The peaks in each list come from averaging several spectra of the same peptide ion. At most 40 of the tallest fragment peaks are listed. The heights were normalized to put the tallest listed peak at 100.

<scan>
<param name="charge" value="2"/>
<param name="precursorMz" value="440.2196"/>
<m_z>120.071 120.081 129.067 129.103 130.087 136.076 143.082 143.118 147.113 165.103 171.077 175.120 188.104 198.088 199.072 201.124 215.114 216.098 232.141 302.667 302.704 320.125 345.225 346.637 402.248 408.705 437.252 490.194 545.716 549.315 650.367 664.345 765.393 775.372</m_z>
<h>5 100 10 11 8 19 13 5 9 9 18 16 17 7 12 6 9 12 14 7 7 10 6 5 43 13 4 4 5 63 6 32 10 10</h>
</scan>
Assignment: NTDFGLGR
P(correct): 99%
Other possibilities: none
Bonds covered: 7 of 7 | Order not fixed by the main ion series: none
Annotation: [(175.120, "y1"), (232.141, "y2"), (345.225, "y3"), (402.248, "y4"), (549.315, "y5"), (664.345, "y6"), (765.393, "y7"), (216.098, "b2"), (215.114, "y2-NH3"), (198.088, "b2-H2O"), (199.072, "b2-NH3"), (188.104, "a2"), (320.125, "internal DFG"), (120.081, "imm. F")]

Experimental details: The sample analysed here came from Escherichia coli. Fragmentation: HCD.